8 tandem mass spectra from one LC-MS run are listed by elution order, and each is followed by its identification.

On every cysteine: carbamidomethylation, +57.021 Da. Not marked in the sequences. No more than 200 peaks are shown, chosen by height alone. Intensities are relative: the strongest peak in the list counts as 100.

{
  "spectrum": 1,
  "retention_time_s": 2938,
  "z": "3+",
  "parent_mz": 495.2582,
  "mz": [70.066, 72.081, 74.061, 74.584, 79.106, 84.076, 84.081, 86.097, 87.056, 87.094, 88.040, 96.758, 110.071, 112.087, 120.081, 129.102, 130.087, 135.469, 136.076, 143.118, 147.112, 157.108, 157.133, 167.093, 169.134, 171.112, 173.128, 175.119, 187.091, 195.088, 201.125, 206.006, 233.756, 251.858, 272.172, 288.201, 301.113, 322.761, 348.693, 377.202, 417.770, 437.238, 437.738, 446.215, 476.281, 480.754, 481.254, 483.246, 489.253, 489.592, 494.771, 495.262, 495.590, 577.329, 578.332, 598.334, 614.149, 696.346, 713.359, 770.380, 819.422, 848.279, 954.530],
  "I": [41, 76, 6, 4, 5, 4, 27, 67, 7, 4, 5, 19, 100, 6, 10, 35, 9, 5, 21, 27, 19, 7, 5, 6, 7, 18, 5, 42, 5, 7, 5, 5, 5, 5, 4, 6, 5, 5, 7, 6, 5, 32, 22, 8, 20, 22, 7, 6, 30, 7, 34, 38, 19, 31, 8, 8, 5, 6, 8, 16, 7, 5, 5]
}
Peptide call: RVLNDDGHTTSIR
P(correct): 99%
Calculated mass: 1482.7539 Da
Intensity explained: 50%
Cleavages seen: 7 of 12
Fragment assignments: 72.081 -> imm. V, 74.061 -> imm. T, 86.097 -> imm. L/I, 87.056 -> imm. N, 88.040 -> imm. D, 110.071 -> imm. H, 112.087 -> imm. R-NH3, 120.081 -> b2-NH3++, 157.108 -> y1-H2O+, 167.093 -> internal GH-CO, 173.128 -> internal SI-CO, 175.119 -> y1+, 195.088 -> internal GH, 201.125 -> internal SI, 288.201 -> y2+, 348.693 -> y6-H2O++, 377.202 -> y7-H2O++, 476.281 -> y4+, 489.253 -> precursor-H2O+++, 489.592 -> precursor-H2O+++ M+1, 577.329 -> y5+, 578.332 -> y5+ M+1, 598.334 -> b5+, 713.359 -> b6+, 770.380 -> b7+

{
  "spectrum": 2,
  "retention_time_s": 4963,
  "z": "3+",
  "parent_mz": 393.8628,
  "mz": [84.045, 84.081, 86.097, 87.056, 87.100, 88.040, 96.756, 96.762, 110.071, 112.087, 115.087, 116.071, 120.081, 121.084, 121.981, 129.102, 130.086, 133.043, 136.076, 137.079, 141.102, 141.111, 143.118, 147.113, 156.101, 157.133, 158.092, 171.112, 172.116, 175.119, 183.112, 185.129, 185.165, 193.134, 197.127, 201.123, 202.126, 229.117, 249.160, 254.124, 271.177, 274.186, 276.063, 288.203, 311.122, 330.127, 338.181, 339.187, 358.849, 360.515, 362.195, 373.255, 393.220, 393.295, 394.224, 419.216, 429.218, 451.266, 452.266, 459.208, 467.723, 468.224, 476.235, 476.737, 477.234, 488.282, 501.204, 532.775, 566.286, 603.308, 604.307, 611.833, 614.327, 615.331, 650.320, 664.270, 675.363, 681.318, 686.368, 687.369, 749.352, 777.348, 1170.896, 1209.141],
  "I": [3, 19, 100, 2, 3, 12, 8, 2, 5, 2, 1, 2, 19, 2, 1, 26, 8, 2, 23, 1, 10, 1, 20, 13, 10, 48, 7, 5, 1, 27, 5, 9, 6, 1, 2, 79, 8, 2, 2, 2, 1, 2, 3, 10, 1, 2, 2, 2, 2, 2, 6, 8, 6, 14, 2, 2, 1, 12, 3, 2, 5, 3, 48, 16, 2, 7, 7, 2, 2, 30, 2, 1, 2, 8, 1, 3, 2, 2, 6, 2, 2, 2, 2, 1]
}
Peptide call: DINRDDYLR
P(correct): 99%
Calculated mass: 1178.5680 Da
Intensity explained: 52%
Cleavages seen: 8 of 8
Fragment assignments: 86.097 -> imm. L/I, 87.056 -> imm. N, 87.100 -> imm. L/I M+1, 88.040 -> a1+, 112.087 -> imm. R-NH3, 136.076 -> imm. Y, 137.079 -> imm. Y M+1, 158.092 -> y1-NH3+, 175.119 -> y1+, 201.123 -> a2+, 202.126 -> a2+ M+1, 229.117 -> b2+, 271.177 -> y2-NH3+, 288.203 -> y2+, 419.216 -> y6++, 451.266 -> y3+, 452.266 -> y3+ M+1, 467.723 -> y7-NH3++, 468.224 -> y7-NH3++ M+1, 476.235 -> y7++, 476.737 -> y7++ M+1, 477.234 -> y7++ M+2, 501.204 -> internal NRDD, 532.775 -> y8++, 566.286 -> y4+, 681.318 -> y5+

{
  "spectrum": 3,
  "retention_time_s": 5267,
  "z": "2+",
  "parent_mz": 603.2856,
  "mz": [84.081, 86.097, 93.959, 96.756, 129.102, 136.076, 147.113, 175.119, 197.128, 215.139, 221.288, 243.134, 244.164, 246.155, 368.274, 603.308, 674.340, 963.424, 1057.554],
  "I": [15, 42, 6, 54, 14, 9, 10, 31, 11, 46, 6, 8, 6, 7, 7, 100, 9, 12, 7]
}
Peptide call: ELSSDEGELAR
P(correct): 90%
Calculated mass: 1204.5572 Da
Intensity explained: 39%
Cleavages seen: 4 of 10
Fragment assignments: 86.097 -> imm. L/I, 175.119 -> y1+, 215.139 -> a2+, 243.134 -> b2+, 246.155 -> y2+, 674.340 -> y6+, 963.424 -> y9+

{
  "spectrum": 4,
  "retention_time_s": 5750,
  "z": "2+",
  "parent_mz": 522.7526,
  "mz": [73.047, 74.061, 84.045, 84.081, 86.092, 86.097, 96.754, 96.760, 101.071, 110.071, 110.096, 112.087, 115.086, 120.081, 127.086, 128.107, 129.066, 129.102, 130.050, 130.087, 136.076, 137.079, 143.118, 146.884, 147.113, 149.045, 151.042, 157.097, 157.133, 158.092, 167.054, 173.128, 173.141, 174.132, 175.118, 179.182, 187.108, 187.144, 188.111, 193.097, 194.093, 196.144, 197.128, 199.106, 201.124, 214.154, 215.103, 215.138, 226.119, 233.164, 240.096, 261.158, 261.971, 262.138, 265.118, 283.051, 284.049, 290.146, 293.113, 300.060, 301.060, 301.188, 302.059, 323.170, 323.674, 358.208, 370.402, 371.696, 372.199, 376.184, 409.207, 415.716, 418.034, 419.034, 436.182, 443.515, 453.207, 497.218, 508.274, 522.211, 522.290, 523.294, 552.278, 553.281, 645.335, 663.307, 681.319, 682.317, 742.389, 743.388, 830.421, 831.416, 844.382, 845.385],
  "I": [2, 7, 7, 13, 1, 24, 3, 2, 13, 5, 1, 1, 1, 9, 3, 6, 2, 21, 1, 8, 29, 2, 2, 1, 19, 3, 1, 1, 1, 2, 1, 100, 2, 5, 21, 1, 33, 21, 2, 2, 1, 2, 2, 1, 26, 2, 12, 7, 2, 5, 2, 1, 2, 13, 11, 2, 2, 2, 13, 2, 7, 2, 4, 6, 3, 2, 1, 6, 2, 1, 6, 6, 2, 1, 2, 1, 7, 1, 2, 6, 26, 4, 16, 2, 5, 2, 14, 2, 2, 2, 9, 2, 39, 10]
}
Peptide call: TVYEVYDR
P(correct): 99%
Calculated mass: 1043.4924 Da
Intensity explained: 46%
Cleavages seen: 6 of 7
Fragment assignments: 74.061 -> a1+, 84.045 -> imm. E-H2O, 112.087 -> imm. R-NH3, 136.076 -> imm. Y, 137.079 -> imm. Y M+1, 158.092 -> y1-NH3+, 173.128 -> a2+, 174.132 -> a2+ M+1, 175.118 -> y1+, 201.124 -> b2+, 265.118 -> internal YE-CO, 290.146 -> y2+, 293.113 -> internal YE, 436.182 -> y3-NH3+, 453.207 -> y3+, 552.278 -> y4+, 553.281 -> y4+ M+1, 663.307 -> y5-H2O+, 681.319 -> y5+, 682.317 -> y5+ M+1, 844.382 -> y6+, 845.385 -> y6+ M+1

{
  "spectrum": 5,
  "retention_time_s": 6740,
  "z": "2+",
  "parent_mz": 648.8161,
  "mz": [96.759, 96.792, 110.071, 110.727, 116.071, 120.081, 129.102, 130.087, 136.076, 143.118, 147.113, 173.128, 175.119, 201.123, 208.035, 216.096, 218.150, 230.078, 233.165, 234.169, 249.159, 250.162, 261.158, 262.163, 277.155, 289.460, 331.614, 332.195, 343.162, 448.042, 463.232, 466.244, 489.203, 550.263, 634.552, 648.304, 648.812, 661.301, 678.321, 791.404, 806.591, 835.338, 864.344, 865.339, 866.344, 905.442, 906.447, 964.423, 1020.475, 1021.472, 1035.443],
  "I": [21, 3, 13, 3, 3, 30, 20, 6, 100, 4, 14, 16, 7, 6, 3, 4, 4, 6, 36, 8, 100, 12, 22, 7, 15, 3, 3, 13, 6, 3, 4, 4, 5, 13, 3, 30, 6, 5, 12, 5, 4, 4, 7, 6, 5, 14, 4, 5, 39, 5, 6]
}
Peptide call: YIDNLQSNMAK
P(correct): 99%
Calculated mass: 1295.6180 Da
Intensity explained: 60%
Cleavages seen: 8 of 10
Fragment assignments: 129.102 -> y1-H2O+, 130.087 -> y1-NH3+, 136.076 -> imm. Y, 147.113 -> y1+, 201.123 -> y2-NH3+, 216.096 -> internal QS, 218.150 -> y2+, 230.078 -> internal DN, 249.159 -> a2+, 250.162 -> a2+ M+1, 277.155 -> b2+, 343.162 -> internal IDN, 463.232 -> y4+, 489.203 -> b4-NH3+, 550.263 -> y5+, 648.812 -> precursor++, 661.301 -> y6-NH3+, 678.321 -> y6+, 791.404 -> y7+, 905.442 -> y8+, 906.447 -> y8+ M+1, 1020.475 -> y9+, 1021.472 -> y9+ M+1

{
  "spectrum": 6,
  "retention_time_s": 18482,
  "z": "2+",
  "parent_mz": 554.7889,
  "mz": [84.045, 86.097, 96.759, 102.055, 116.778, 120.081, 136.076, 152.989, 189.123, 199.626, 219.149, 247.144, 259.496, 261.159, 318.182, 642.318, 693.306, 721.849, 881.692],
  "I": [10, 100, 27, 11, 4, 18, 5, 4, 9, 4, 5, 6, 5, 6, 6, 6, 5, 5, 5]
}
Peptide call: VFAVTCLELG
P(correct): 90%
Calculated mass: 1107.5634 Da
Intensity explained: 68%
Cleavages seen: 3 of 9
Fragment assignments: 84.045 -> imm. E-H2O, 86.097 -> imm. L/I, 102.055 -> imm. E, 120.081 -> imm. F, 189.123 -> y2+, 219.149 -> a2+, 247.144 -> b2+, 318.182 -> b3+

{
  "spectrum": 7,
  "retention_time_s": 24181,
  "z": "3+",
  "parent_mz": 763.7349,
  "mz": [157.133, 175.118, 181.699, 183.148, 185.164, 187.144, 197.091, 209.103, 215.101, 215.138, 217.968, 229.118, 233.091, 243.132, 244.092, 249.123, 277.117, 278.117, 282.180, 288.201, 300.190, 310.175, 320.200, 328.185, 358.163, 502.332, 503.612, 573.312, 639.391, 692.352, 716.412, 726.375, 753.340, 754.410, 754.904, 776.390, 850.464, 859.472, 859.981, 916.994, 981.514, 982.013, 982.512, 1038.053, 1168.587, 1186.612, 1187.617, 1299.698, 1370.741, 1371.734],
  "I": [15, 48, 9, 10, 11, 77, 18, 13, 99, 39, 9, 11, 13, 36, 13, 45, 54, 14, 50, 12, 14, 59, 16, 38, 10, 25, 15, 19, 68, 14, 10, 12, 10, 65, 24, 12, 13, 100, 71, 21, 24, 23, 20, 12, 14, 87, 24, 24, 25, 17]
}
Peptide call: (ac)-ATLEDPLHAIGFDLDHTLIR
P(correct): 99%
Calculated mass: 2288.1801 Da
Intensity explained: 74%
Cleavages seen: 12 of 19
Fragment assignments: 175.118 -> y1+, 187.144 -> internal TL-CO, 197.091 -> b2-H2O+, 209.103 -> internal HA, 215.101 -> b2+, 215.138 -> internal TL, 229.118 -> internal DL, 243.132 -> internal LE, 288.201 -> y2+, 300.190 -> a3+, 310.175 -> b3-H2O+, 320.200 -> y5++, 328.185 -> b3+, 502.332 -> y4+, 639.391 -> y5+, 754.410 -> y6+, 850.464 -> y7-NH3+, 859.472 -> y15++, 859.981 -> y15++ M+1, 916.994 -> y16++, 981.514 -> y17++, 982.013 -> y17++ M+1, 982.512 -> y17++ M+2, 1038.053 -> y18++, 1186.612 -> y10+, 1187.617 -> y10+ M+1, 1299.698 -> y11+, 1370.741 -> y12+, 1371.734 -> y12+ M+1

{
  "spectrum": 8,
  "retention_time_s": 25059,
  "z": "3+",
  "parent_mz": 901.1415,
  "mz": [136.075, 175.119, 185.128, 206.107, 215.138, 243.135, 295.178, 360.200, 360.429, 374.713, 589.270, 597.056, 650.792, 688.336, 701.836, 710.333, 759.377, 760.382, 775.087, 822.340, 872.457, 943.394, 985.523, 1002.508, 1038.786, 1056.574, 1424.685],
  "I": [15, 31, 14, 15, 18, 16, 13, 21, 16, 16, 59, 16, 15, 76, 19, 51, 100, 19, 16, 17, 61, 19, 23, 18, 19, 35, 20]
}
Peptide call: LQENLTYDEAIELLALLAVNDNAR
P(correct): 90%
Calculated mass: 2700.3970 Da
Intensity explained: 61%
Cleavages seen: 7 of 23
Fragment assignments: 136.075 -> imm. Y, 175.119 -> y1+, 185.128 -> internal AI, 215.138 -> internal LT, 243.135 -> internal IE, 360.200 -> y3+, 589.270 -> y5+, 688.336 -> y6+, 759.377 -> y7+, 760.382 -> y7+ M+1, 872.457 -> y8+, 1056.574 -> y10+

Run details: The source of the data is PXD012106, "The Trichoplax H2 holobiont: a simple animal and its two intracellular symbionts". The sample comes from Trichoplax sp. H2. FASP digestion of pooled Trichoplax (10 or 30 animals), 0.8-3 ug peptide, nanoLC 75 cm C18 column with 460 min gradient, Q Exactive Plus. The enzyme used for digestion was trypsin. Acquired with HCD fragmentation.